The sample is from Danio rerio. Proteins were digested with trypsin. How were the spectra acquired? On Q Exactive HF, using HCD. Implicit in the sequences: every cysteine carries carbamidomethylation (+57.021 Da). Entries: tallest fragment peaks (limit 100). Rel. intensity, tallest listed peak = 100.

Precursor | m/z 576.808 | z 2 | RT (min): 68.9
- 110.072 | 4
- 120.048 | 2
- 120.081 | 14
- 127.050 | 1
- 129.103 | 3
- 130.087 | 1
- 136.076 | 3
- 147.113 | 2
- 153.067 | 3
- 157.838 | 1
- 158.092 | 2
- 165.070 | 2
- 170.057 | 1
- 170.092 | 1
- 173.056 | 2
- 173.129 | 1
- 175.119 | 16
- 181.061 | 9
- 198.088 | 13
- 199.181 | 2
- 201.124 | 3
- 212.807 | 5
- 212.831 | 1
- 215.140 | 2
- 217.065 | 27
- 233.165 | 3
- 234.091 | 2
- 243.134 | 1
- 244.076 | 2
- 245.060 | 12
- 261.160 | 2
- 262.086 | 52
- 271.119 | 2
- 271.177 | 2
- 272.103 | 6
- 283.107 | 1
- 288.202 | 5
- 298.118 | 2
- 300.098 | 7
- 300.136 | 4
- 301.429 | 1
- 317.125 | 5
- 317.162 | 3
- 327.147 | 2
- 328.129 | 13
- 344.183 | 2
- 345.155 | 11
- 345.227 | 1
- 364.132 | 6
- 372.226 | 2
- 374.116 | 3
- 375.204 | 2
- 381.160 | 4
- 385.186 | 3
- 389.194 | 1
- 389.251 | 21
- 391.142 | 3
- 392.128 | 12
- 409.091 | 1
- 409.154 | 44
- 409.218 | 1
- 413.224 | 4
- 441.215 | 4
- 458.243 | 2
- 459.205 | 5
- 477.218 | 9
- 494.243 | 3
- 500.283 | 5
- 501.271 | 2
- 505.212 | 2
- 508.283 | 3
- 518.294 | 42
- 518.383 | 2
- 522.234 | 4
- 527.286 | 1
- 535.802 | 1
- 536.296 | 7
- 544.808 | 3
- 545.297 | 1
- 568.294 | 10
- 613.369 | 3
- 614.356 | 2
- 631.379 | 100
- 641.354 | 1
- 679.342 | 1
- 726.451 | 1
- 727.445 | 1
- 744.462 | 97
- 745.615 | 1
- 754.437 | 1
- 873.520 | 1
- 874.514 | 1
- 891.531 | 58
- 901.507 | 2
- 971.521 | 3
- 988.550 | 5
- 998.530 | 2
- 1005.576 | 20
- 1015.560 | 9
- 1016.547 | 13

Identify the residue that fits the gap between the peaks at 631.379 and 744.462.
Between the peaks lies a gap of 113.083, matching leucine or isoleucine (L/I), for which the residue mass is 113.084.

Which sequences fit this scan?
M[Oxidation]NFLLETLR
Reliability: firm

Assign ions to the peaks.
y5 631.379; y6 744.462; y7 891.531; b2 262.086; b3 409.154; y4 518.294; y3 389.251; y8 1005.576; y1 175.119; imm F 120.081; b2-CH4SO 198.088; b2-NH3 245.060; b3-NH3 392.128; b3-CH4SO 345.155; parent-NH3++ 568.294; y2 288.202; y8-NH3 988.550; y4-H2O 500.283; b4 522.234; a3 381.160; parent-CH4SO++ 544.808; b3-H2O 391.142; internal FL-CO 233.165; y5-H2O 613.369; a4 494.243; y5-NH3 614.356; y1-NH3 158.092; y2-NH3 271.177; internal NFL 375.204; y3-NH3 372.226; b4-NH3 505.212; internal TL 215.140; b2-H2O 244.076; y4-NH3 501.271; b4-CH4SO 458.243; internal LET 344.183; internal FL 261.160; a1 120.048; a2 234.091; internal LE 243.134; y6-H2O 726.451; y7-H2O 873.520

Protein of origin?
Epidermal retinol dehydrogenase 2 (sdr16c5b, Q7SZ49), residues 1 to 9.

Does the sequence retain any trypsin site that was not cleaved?
No, none.

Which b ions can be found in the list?
b2, b3 and b4.

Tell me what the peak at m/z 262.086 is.
The signal at m/z 262.086 is annotated b2: the first 2 residues (MN), charge 1+.